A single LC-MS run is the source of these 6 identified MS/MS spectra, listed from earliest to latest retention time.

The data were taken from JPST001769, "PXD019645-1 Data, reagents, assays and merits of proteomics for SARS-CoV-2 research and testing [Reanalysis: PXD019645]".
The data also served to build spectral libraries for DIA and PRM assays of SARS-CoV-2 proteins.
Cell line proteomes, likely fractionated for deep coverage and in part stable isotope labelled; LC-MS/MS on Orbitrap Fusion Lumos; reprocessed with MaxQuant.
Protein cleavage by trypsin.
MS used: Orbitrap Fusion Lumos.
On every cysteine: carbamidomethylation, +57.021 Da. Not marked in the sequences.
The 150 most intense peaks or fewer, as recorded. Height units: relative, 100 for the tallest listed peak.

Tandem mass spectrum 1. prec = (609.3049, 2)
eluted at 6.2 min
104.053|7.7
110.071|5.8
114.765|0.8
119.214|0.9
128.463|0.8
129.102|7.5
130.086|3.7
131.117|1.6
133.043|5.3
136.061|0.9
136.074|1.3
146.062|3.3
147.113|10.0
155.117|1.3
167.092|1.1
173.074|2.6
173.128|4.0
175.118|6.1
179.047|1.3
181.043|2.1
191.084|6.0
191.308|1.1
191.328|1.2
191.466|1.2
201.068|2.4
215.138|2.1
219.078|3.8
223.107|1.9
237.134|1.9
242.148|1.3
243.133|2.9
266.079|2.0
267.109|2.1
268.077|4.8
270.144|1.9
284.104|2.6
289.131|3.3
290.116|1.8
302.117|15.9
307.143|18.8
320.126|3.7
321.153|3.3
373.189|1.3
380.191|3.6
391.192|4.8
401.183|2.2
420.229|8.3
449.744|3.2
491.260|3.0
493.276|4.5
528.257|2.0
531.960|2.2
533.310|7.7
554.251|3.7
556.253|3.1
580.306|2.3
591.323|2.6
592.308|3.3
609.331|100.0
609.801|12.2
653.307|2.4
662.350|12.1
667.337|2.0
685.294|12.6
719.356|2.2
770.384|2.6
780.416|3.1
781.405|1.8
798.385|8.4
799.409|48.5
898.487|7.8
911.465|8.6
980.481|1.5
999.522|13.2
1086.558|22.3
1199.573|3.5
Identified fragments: [(147.113, "y1 +K"), (307.143, "y2 +C"), (420.229, "y3 +L"), (533.310, "y4 +I"), (662.350, "y5 +E"), (799.409, "y6 +H"), (898.487, "y7 +V"), (449.744, "y7++"), (999.522, "y8 +T"), (1086.558, "y9 +S"), (219.078, "b2 +MS"), (320.126, "b3 +T"), (556.253, "b5 +VH"), (685.294, "b6 +E"), (798.385, "b7 +I"), (911.465, "b8 +L"), (129.102, "y1-H2O"), (130.086, "y1-NH3"), (289.131, "y2-H2O"), (290.116, "y2-NH3"), (781.405, "y6-H2O"), (491.260, "y8-H2O++"), (201.068, "b2-H2O"), (302.117, "b3-H2O"), (401.183, "b4-H2O"), (191.084, "a2"), (528.257, "a5"), (770.384, "a7"), (215.138, "EI-CO internal"), (237.134, "VH internal"), (243.133, "EI internal"), (267.109, "HE internal"), (380.191, "HEI internal"), (493.276, "HEIL internal"), (104.053, "imm(M)"), (110.071, "imm(H)"), (133.043, "imm(C(cam))")]
Candidates, best first:
1. MSTVHEILCK: 99%

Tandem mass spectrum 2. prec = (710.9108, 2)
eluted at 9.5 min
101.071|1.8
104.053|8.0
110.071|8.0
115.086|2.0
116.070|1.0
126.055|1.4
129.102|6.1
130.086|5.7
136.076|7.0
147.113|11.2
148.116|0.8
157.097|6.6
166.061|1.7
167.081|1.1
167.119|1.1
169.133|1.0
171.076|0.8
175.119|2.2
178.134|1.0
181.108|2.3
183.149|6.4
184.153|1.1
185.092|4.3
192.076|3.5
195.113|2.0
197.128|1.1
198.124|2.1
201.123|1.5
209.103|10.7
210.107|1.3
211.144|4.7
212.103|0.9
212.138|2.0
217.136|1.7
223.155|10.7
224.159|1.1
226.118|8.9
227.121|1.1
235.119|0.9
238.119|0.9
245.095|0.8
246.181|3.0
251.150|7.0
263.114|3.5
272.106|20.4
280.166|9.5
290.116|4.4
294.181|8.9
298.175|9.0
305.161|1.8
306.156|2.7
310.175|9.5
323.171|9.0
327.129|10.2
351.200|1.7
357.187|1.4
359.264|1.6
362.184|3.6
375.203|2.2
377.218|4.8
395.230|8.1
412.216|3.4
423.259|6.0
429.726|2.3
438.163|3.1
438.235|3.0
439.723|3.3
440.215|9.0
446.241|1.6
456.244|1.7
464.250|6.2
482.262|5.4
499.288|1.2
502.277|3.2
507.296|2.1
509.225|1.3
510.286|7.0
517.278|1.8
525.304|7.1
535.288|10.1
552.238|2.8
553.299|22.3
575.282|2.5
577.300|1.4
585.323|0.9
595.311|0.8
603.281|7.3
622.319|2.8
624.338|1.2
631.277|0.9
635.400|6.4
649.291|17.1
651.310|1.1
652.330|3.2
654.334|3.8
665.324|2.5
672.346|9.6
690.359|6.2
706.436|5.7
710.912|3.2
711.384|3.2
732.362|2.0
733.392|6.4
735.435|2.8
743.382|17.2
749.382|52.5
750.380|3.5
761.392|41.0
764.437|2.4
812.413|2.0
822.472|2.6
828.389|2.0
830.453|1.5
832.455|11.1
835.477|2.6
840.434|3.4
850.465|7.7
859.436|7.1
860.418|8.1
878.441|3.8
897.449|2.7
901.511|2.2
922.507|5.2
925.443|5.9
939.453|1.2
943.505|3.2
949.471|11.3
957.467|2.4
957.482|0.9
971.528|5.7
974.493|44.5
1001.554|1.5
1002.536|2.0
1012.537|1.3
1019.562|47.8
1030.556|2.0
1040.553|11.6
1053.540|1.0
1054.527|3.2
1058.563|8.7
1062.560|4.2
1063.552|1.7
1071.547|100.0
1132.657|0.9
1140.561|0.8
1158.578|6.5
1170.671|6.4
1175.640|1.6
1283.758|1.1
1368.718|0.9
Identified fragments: [(147.113, "y1 +K"), (246.181, "y2 +V"), (359.264, "y3 +I"), (1170.671, "y10"), (1283.758, "y11 +I"), (251.150, "b2 +HI"), (622.319, "b5 +EEL"), (878.441, "b7 +QQ"), (439.723, "b7++"), (949.471, "b8 +A"), (1062.560, "b9 +L"), (1175.640, "b10 +I"), (129.102, "y1-H2O"), (130.086, "y1-NH3"), (362.184, "b3-H2O"), (732.362, "b6-H2O"), (860.418, "b7-H2O"), (223.155, "a2"), (710.912, "precursor++"), (101.071, "imm(Q)"), (110.071, "imm(H)"), (148.116, "y1 isotope"), (224.159, "a2 isotope")]
Candidates, best first:
1. HIEELQQALIVK: 90%
Probably mixed in: AHPPVTSAPLSPPQPNDLYK, charge 3, m/z 710.37; its peaks: b2 209.103, b3 306.156, y2 310.175, y3 423.259, b5 502.277, y5 652.330, b7 690.359, y6 749.382, b8 761.392, b10 971.528, y8 974.493, b11 1058.563, y9 1071.547, y10 1158.578, y12 1368.718

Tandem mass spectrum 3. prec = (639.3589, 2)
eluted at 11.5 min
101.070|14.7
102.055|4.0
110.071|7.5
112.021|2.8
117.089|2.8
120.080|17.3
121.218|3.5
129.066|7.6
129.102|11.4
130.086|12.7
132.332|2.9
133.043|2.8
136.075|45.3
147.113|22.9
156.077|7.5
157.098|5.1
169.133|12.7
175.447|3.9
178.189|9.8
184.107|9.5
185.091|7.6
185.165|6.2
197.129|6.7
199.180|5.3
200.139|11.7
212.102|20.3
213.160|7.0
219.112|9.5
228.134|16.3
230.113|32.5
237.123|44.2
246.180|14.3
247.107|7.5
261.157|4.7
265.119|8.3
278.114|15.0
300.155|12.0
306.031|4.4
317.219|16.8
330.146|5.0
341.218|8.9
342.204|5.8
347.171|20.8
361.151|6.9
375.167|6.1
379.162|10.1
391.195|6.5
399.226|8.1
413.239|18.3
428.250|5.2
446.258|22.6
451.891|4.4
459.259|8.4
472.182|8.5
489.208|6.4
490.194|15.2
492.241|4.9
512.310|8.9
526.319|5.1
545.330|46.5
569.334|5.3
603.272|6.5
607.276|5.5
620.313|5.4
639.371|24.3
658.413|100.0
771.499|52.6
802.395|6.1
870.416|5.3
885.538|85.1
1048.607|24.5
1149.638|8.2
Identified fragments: [(147.113, "y1 +K"), (246.180, "y2 +V"), (317.219, "y3 +A"), (446.258, "y4 +E"), (545.330, "y5 +V"), (658.413, "y6 +I"), (771.499, "y7 +I"), (885.538, "y8 +N"), (1048.607, "y9 +Y"), (1149.638, "y10 +T"), (129.066, "b2 +GA"), (230.113, "b3 +T"), (620.313, "b6 +YNI"), (129.102, "y1-H2O"), (130.086, "y1-NH3"), (428.250, "y4-H2O"), (212.102, "b3-H2O"), (375.167, "b4-H2O"), (489.208, "b5-H2O"), (490.194, "b5-NH3"), (603.272, "b6-NH3"), (101.070, "a2"), (185.165, "IV-CO internal"), (200.139, "NI-CO internal"), (213.160, "IV internal"), (228.134, "NI internal"), (237.123, "TY-CO internal"), (247.107, "TY-H2O internal"), (265.119, "TY internal"), (278.114, "YN internal"), (300.155, "VEA internal"), (341.218, "NII internal"), (342.204, "IVE internal"), (361.151, "TYN-H2O internal"), (379.162, "TYN internal"), (391.195, "YNI internal"), (399.226, "VEAV internal"), (413.239, "IVEA internal"), (492.241, "TYNI internal"), (102.055, "imm(E)"), (136.075, "imm(Y)")]
Candidates, best first:
1. GATYNIIVEAVK: 99%

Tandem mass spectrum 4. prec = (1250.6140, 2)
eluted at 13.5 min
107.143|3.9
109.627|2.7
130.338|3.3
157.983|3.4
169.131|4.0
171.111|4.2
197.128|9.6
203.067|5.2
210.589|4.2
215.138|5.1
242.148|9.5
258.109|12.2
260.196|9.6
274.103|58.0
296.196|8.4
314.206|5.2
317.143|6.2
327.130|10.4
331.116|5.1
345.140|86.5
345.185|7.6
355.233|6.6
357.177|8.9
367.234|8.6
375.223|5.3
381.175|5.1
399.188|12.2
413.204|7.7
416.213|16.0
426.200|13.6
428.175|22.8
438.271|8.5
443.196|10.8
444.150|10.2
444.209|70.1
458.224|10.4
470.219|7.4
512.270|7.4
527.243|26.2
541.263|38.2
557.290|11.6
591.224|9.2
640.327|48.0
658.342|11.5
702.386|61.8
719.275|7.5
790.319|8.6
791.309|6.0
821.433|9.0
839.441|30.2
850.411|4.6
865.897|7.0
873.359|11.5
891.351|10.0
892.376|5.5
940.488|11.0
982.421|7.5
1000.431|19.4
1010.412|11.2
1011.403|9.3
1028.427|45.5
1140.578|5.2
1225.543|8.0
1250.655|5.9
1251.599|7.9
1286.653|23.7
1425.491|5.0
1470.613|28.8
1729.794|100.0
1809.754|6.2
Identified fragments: [(260.196, "y2 +LK"), (375.223, "y3 +D"), (702.386, "y6 +PVM"), (839.441, "y7 +H"), (940.488, "y8 +T"), (1286.653, "y11 +FQA"), (1729.794, "y15"), (203.067, "b2 +SD"), (274.103, "b3 +A"), (345.140, "b4 +A"), (444.209, "b5 +V"), (557.290, "b6 +L"), (658.342, "b7 +T"), (821.433, "y7-H2O"), (1140.578, "y21-H2O++"), (327.130, "b4-H2O"), (426.200, "b5-H2O"), (640.327, "b7-H2O"), (317.143, "a4"), (416.213, "a5"), (169.131, "PV-CO internal"), (171.111, "AV internal"), (197.128, "PV internal"), (215.138, "LT internal"), (242.148, "AAV internal"), (258.109, "DAA internal"), (296.196, "VLT-H2O internal"), (314.206, "VLT internal"), (355.233, "AAVL internal"), (357.177, "DAAV internal"), (443.196, "PVMD internal"), (591.224, "PACDF internal"), (719.275, "PACDFQ internal")]
Candidates, best first:
1. SDAAVLTIPACDFQATHPVMDLK: 99%

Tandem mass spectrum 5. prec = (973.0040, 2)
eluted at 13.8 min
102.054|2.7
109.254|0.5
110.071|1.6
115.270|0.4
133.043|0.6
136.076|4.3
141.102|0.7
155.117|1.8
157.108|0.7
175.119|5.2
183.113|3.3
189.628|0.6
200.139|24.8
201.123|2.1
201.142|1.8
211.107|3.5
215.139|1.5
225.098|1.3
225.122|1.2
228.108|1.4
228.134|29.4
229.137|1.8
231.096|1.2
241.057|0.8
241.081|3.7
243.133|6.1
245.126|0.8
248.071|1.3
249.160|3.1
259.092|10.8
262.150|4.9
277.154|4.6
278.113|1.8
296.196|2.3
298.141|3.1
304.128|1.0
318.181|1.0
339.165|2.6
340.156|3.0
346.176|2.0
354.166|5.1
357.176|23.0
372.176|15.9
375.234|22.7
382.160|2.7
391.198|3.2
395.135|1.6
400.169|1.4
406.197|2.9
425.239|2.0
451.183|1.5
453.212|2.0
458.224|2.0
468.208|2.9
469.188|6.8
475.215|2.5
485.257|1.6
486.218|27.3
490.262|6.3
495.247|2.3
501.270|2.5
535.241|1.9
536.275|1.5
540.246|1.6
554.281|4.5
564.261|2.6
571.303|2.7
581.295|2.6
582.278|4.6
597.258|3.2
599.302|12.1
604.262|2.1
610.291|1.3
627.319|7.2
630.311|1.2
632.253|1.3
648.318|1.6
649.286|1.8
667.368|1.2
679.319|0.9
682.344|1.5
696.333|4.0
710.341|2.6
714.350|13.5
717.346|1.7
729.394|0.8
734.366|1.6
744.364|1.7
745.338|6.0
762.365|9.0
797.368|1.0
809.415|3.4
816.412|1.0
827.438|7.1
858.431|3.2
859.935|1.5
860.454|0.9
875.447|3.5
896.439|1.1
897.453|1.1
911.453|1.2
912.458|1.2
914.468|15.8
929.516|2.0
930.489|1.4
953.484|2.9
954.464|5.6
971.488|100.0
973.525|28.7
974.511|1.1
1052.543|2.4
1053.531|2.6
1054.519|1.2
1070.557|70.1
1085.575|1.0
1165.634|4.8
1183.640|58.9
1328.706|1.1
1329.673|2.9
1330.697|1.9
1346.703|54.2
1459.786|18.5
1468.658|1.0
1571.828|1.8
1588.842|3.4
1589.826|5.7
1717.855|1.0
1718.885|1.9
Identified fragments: [(175.119, "y1 +R"), (262.150, "y2 +S"), (375.234, "y3 +I"), (490.262, "y4 +D"), (627.319, "y5 +H"), (714.350, "y6 +S"), (827.438, "y7 +L"), (914.468, "y8 +S"), (1070.557, "y10 +VG"), (1183.640, "y11 +L"), (1346.703, "y12 +Y"), (1459.786, "y13 +L"), (1588.842, "y14 +E"), (228.134, "b2 +NL"), (357.176, "b3 +E"), (486.218, "b4 +E"), (599.302, "b5 +L"), (762.365, "b6 +Y"), (875.447, "b7 +L"), (157.108, "y1-H2O"), (245.126, "y2-NH3"), (610.291, "y5-NH3"), (953.484, "y9-H2O"), (954.464, "y9-NH3"), (1052.543, "y10-H2O"), (1053.531, "y10-NH3"), (1165.634, "y11-H2O"), (1329.673, "y12-NH3"), (211.107, "b2-NH3"), (339.165, "b3-H2O"), (468.208, "b4-H2O"), (469.188, "b4-NH3"), (581.295, "b5-H2O"), (582.278, "b5-NH3"), (745.338, "b6-NH3"), (200.139, "a2"), (458.224, "a4"), (571.303, "a5"), (734.366, "a6"), (183.113, "SL-H2O internal"), (201.123, "SL internal"), (215.139, "LE-CO internal"), (225.098, "SH internal"), (225.122, "LE-H2O internal"), (231.096, "EE-CO internal"), (241.081, "EE-H2O internal"), (243.133, "LE internal"), (249.160, "LY-CO internal"), (259.092, "EE internal"), (277.154, "LY internal"), (354.166, "LEE-H2O internal"), (372.176, "LEE internal"), (406.197, "ELY internal"), (485.257, "LEEL internal"), (535.241, "EELY internal"), (102.054, "imm(E)"), (110.071, "imm(H)"), (136.076, "imm(Y)"), (201.142, "a2 isotope"), (229.137, "b2 isotope")]
Candidates, best first:
1. NLEELYLVGSLSHDISR: 99%

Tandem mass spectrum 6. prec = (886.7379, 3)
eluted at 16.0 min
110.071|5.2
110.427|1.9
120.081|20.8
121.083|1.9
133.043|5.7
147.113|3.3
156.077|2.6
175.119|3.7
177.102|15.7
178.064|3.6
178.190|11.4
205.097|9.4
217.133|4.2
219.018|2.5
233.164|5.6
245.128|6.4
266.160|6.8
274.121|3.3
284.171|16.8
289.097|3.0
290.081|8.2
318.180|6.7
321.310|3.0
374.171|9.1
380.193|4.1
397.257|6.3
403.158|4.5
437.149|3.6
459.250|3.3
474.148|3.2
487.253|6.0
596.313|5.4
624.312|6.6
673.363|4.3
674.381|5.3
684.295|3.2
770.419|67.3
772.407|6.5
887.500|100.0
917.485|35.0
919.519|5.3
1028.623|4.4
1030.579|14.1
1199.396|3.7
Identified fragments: [(147.113, "y1 +K"), (284.171, "y2 +H"), (397.257, "y3 +L"), (673.363, "y5 +FE"), (770.419, "y6 +P"), (917.485, "y7 +F"), (459.250, "y7++"), (1030.579, "y8 +I"), (205.097, "b2 +GF"), (318.180, "b3 +I"), (266.160, "y2-H2O"), (177.102, "a2"), (217.133, "FP-CO internal"), (245.128, "FP internal"), (274.121, "IC internal"), (289.097, "CQ internal"), (290.081, "CE internal"), (374.171, "PFE internal"), (380.193, "ELH internal"), (437.149, "CEF internal"), (474.148, "NEDD internal"), (487.253, "PFEL internal"), (624.312, "PFELH internal"), (110.071, "imm(H)"), (120.081, "imm(F)"), (133.043, "imm(C(cam))"), (121.083, "imm(F) isotope")]
Candidates, best first:
1. GFICEFCQNEDDIIFPFELHK: 90%